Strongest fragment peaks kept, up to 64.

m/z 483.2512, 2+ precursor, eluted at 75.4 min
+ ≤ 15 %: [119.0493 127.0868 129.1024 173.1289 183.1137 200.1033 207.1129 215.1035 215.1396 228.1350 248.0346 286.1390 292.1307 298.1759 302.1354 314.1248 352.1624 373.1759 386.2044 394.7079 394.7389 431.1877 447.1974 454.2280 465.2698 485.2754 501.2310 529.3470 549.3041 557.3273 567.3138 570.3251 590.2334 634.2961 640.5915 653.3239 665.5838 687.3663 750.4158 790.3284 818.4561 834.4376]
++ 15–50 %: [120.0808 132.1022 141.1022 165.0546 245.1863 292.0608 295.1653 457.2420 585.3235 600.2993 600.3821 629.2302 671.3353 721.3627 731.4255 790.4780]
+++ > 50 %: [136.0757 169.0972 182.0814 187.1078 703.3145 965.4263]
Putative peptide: DVASQVALY (prob. 99%)
Modified residues: none
Chemical formula: C43H68N10O15
Share of listed intensity explained: 27%
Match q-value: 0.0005
From protein: mRNA-decapping enzyme 1B (DCP1B, Q8IZD4)
Protein's organism: Homo sapiens
Residues whose order the peaks leave open: D1-V2
Annotated peaks: imm Y 136.0757, y1 182.0814, a2 187.1078, b2 215.1035, b3 286.1390, y2 295.1653, b4 373.1759, int(VASQ) 386.2044, y4 465.2698, b5 501.2310, b6 600.2993, b7-H2O 653.3239, b7 671.3353

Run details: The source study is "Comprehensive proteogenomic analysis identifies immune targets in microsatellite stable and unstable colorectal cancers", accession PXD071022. The biological source of the sample is Homo sapiens. Conditions of this sample: material: primary tumor tissue (colon); clinical group: colorectal adenocarcinoma; extract: HLA class I peptides (W6/32 immunoprecipitation). No enzymatic digestion preceded the measurement of these peptides. Which instrument? Orbitrap Ascend.